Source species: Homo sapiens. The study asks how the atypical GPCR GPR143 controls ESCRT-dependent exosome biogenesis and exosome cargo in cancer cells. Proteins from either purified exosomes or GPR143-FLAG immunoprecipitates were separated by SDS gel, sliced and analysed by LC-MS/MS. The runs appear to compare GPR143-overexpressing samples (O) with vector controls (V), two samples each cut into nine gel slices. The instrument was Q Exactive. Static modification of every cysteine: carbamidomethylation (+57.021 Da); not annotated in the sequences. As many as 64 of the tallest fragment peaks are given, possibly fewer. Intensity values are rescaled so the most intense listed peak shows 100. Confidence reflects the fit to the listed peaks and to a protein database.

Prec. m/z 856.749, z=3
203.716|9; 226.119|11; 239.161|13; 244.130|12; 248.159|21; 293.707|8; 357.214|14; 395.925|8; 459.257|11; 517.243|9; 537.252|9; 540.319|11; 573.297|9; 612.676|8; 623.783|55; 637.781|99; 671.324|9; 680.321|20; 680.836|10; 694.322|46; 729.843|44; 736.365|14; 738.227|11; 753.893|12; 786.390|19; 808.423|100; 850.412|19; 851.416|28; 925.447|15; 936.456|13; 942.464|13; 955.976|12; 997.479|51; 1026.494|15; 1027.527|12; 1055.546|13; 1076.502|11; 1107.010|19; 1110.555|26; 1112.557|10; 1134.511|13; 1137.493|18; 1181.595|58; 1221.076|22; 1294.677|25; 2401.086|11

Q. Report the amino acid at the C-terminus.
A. That is lysine (K).

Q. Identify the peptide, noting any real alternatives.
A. KDLCSTNGGFGHLAIFNSCLQTK
Certainty: 99%

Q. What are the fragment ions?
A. 226.119 (b2-H2O), 244.130 (b2), 248.159 (y2), 357.214 (b3), 517.243 (b4), 637.781 (b12^2), 694.322 (b13^2), 729.843 (b14^2), 736.365 (y6), 786.390 (b15^2), 850.412 (y7), 851.416 (b16-NH3^2), 997.479 (y8), 1026.494 (y19^2), 1110.555 (y9), 1137.493 (b11), 1181.595 (y10), 1294.677 (y11)

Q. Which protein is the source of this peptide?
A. E3 ubiquitin-protein ligase listerin (LTN1, O94822), residues 1156 to 1178.

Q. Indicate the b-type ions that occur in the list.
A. b2, b3, b4, b11, b12, b13, b14 and b15.

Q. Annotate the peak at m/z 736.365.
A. The peak at m/z 736.365 belongs to y6, i.e. the last 6 residues (SCLQTK), charge 1+.